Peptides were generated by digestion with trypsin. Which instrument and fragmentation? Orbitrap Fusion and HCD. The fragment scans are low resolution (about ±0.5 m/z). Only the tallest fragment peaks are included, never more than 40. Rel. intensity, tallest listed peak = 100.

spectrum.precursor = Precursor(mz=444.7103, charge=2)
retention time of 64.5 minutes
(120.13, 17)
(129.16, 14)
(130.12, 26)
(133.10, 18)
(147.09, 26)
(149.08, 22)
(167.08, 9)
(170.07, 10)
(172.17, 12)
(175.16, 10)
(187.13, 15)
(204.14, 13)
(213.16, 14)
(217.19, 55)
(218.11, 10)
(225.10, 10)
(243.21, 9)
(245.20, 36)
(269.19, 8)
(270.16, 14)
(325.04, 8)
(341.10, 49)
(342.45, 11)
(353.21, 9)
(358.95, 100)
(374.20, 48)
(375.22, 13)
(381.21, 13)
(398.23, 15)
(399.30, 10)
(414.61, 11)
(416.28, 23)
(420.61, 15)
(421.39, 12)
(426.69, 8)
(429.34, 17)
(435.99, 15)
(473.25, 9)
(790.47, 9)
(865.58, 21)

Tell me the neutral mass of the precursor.
The expression (m/z − 1.00728) × 2 evaluates to 887.406 Da.

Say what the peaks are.
217.19 = a2; 374.20 = b3; 245.20 = b2; 147.09 = y1; 130.12 = y1-NH3; 416.28 = y4; 435.99 = precursor-H2O^2; 398.23 = y4-H2O; 187.13 = y2-NH3; 129.16 = y1-H2O; 375.22 = b3 13C; 204.14 = y2; 473.25 = b4

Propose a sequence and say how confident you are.
MLEVPDGQ 0.98